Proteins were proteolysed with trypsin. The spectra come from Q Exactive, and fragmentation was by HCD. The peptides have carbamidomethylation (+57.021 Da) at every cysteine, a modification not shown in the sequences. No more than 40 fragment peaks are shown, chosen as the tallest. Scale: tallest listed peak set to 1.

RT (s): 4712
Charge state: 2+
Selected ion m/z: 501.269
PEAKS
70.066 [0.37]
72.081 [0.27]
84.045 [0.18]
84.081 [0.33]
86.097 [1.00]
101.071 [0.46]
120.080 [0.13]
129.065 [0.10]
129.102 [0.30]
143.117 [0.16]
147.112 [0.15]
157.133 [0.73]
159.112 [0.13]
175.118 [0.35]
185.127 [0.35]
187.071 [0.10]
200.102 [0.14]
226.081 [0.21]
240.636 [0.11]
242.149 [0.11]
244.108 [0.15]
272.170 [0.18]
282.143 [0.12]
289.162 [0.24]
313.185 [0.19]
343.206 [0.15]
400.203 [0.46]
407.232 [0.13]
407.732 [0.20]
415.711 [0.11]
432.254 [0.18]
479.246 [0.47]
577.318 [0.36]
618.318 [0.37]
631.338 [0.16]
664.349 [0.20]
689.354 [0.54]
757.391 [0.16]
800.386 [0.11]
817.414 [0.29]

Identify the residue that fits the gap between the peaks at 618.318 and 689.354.
Gap of 71.036 observed, consistent with residue mass 71.037 for alanine (A).

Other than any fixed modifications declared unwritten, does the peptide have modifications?
No modifications to list.

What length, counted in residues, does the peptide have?
10 amino acid residues.

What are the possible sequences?
1. ALQAGESGLR (confidence 99%)

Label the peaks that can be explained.
175.12 y1
432.25 y4
618.32 y6
689.35 y7
817.41 y8
185.13 b2
313.19 b3
800.39 y8-NH3
400.20 y8-H2O++
157.13 a2
129.07 int AG
187.07 int GE
200.10 int QA
242.15 int LQ
84.05 imm. E-H2O
86.10 imm. L/I
101.07 imm. Q

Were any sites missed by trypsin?
Missed cleavages: none.

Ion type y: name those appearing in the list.
y1, y4, y6, y7 and y8.

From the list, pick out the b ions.
b2 and b3.